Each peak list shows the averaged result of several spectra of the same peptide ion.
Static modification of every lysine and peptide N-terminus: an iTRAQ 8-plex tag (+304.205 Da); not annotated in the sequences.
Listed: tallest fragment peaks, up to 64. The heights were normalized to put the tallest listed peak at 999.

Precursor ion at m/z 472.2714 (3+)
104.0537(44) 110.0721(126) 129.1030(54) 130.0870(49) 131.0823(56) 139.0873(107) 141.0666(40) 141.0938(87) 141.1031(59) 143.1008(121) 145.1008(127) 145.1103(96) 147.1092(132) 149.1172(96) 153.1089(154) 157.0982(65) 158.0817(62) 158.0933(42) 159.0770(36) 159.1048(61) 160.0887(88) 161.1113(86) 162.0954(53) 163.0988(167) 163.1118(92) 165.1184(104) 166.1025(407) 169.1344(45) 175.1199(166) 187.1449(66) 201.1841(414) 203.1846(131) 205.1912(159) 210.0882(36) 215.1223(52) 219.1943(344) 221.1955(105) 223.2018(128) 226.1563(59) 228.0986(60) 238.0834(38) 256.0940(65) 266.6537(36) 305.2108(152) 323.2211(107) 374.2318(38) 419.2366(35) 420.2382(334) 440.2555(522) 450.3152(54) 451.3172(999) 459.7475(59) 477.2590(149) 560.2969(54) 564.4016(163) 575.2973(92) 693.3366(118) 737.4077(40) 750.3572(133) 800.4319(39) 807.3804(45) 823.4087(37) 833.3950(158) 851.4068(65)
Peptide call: N(+0.98)GTDGTIK (firm)
Chemical formula: C46[13C]14H103N15[15N]2O21; Calculated monoisotopic mass: 1413.7925 Da; Bonds covered: 6 of 7; Species: Escherichia coli; Order not shown by the fragments: T3-D4
Interpreted peaks:
* 451.32 = y1
* 564.40 = y2
* 420.24 = b1
* 477.26 = b2
* 693.34 = b4
* 750.36 = b5
* 851.41 = b6
* 560.30 = b3-H2O
* 833.40 = b6-H2O
* 823.41 = a6
* 305.21 = cleaved tag

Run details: The sample analysed here came from Escherichia coli. Which fragmentation method? HCD.